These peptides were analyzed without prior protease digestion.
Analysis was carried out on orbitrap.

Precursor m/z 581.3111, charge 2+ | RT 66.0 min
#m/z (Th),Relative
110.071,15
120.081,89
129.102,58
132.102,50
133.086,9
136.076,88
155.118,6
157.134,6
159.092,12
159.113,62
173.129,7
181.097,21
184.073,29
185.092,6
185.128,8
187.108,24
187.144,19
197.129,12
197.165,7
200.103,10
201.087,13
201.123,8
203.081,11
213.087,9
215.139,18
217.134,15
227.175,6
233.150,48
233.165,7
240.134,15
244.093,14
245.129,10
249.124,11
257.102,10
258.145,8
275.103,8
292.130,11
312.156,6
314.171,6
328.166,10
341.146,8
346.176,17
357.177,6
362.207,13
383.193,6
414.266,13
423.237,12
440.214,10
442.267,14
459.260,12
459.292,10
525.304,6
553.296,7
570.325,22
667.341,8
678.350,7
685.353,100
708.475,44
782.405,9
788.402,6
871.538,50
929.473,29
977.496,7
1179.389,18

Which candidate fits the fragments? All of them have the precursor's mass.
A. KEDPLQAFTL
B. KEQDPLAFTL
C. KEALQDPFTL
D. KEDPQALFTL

Selected: C, KEALQDPFTL. Matched ions (b and y): 5 for A, 5 for B, 8 for C and 5 for D.

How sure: 99%
Peaks accounted for: y1 132.102, y2 233.150, b2 258.145, b4 442.267, b5 570.325, b6 685.353, b7 782.405, b8 929.473, y2-H2O 215.139, y3-H2O 362.207, y4-H2O 459.260, b2-H2O 240.134, b3-NH3 312.156, b5-NH3 553.296, b6-H2O 667.341, b7-NH3^2 383.193, int EAL 314.171, int PFT-H2O 328.166, int QDP 341.146, int PFT 346.176, int LQD 357.177, imm(F) 120.081